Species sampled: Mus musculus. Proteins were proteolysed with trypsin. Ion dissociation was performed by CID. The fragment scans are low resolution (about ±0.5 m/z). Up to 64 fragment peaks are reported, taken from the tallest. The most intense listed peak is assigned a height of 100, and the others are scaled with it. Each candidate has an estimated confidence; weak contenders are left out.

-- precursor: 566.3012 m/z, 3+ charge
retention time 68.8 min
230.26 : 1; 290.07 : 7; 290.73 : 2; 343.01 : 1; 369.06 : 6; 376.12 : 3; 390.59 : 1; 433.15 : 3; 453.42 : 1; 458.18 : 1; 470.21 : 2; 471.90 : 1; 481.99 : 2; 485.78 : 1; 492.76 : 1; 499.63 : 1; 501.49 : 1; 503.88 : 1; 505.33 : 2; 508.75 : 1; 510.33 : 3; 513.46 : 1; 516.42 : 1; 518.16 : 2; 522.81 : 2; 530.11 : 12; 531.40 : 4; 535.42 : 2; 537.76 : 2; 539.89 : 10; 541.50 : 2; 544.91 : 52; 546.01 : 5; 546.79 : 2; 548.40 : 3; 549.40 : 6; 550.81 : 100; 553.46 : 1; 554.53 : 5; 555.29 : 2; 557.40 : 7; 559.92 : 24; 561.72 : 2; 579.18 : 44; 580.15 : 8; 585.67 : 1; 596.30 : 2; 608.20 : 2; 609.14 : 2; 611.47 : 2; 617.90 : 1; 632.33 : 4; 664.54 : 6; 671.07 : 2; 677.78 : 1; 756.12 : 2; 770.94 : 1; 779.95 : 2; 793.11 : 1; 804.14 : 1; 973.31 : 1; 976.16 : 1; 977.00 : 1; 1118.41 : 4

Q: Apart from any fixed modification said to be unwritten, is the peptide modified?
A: Yes. Modification list: a TMT 6/10/11-plex tag on the N-terminus and carbamidomethylation on C7.

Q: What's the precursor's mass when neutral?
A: Evaluating 3 × (m/z − 1.00728) gives 1695.882 Da.

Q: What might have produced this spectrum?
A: {"[TMT6plex]-DGPTASC[Carbamidomethyl]TVPLPPR": "high, 99%"}

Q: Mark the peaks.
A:
290.07,y5++
369.06,y3
510.33,b8++
549.40,y10++
550.81,b9-H2O++
559.92,b9++
579.18,y5
580.15,y5 isotope
1118.41,b9

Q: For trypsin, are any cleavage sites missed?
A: The peptide contains none.

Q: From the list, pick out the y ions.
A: y3, y5 and y10.

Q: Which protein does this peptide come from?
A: Tripartite motif-containing protein 46 (Trim46, Q7TNM2), residues 677 to 690.